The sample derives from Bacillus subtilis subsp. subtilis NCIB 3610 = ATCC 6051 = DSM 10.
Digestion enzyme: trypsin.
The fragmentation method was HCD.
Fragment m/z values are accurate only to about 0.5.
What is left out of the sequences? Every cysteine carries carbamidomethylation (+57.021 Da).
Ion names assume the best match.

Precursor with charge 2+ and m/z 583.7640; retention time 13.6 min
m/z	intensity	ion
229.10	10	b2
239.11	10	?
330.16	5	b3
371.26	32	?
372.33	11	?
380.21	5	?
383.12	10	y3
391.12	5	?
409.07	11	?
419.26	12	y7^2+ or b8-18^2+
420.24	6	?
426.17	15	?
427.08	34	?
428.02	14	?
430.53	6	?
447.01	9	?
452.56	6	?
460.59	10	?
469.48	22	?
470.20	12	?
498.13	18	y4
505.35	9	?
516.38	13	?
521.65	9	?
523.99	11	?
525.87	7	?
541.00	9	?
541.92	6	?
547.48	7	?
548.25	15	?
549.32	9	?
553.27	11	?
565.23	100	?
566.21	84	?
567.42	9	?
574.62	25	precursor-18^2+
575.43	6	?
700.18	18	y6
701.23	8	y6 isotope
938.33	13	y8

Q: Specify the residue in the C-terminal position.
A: Arginine [R].

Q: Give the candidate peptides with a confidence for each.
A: VETHSDDAHR
Confidence: firm

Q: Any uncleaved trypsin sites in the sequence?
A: None.

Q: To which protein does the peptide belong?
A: Uncharacterized hydrolase YraK (yraK, O07937), residues 74 to 83.

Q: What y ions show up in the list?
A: y3, y4, y6 and y8.

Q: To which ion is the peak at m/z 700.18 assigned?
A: What appears at m/z 700.18 is y6, namely the last 6 residues (SDDAHR), charge 1+.